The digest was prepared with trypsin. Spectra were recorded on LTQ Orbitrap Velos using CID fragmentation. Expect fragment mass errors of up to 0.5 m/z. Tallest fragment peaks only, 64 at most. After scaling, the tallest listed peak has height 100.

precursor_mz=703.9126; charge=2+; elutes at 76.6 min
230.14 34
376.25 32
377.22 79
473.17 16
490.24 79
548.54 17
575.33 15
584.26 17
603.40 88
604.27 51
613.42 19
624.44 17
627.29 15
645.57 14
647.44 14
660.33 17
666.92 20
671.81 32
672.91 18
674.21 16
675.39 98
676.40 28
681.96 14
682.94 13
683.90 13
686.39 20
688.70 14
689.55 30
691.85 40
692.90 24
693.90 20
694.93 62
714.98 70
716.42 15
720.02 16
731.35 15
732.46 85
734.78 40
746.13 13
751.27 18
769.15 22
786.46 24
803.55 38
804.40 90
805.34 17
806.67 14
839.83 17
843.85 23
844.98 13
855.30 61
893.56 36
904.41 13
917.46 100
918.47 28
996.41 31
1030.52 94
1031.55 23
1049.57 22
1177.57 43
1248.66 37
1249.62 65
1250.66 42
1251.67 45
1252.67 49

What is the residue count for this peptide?
Peptide length = 7 residues.

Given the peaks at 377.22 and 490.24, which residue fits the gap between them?
The gap equals 113.02 and corresponds to leucine or isoleucine (L/I), which has a residue mass of 113.08.

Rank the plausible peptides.
(+229.16)-FLLEAC(+125.05)K(+229.16) (prob. 0.90); (+229.16)-FLIEAC(+125.05)K(+229.16) (prob. 0.05)

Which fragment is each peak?
376.25 is y1+, 377.22 is b1+, 490.24 is b2+, 575.33 is a3+, 603.40 is b3+, 675.39 is y3+, 676.40 is y3+ iso1, 694.93 is p-H2O++, 732.46 is b4+, 786.46 is y4-H2O+ or b5-NH3+, 803.55 is b5+, 804.40 is y4+, 805.34 is y4+ iso1, 917.46 is y5+, 918.47 is y5+ iso1, 1030.52 is y6+, 1031.55 is b6+